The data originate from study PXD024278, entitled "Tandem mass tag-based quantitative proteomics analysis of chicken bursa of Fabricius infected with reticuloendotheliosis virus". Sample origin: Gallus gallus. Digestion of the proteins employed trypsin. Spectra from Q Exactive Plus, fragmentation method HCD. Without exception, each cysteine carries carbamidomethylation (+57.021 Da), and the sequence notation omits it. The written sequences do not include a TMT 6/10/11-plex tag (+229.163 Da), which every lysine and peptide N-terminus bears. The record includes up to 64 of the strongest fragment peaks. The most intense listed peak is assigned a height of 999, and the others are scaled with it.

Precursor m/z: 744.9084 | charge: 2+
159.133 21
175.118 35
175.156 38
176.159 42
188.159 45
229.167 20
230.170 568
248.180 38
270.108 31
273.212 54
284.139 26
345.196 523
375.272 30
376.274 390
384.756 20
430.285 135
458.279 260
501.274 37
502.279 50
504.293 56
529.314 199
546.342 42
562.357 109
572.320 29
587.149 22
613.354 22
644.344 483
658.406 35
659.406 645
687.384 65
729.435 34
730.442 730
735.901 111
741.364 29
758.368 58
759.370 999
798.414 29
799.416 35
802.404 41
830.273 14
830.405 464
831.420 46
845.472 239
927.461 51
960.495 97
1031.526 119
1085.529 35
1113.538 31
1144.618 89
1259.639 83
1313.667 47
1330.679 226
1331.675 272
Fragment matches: 376.274: y1 +K | 562.357: y2 +W | 659.406: y3 +P | 730.442: y4 +A | 845.472: y5 +D | 960.495: y6 +D | 1031.526: y7 +A | 1144.618: y8 +L | 345.196: b1 +D | 458.279: b2 +L | 529.314: b3 +A | 644.344: b4 +D | 759.370: b5 +D | 830.405: b6 +A | 927.461: b7 +P | 1113.538: b8 +W | 741.364: b5-H2O | 430.285: a2 | 735.901: precursor-H2O 2+ | 284.139: int(PW) | 230.170: tag ion
Match: DLADDAPWK
Match confidence: almost certain
Chemical formula: C62[13C]8H107N13[15N]2O20 | Mass error: -0.2 ppm | Intensity explained: 79% | Cleavages seen: 8 of 8 | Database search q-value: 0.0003 | Organism: Gallus gallus | Residues the ladder does not order: none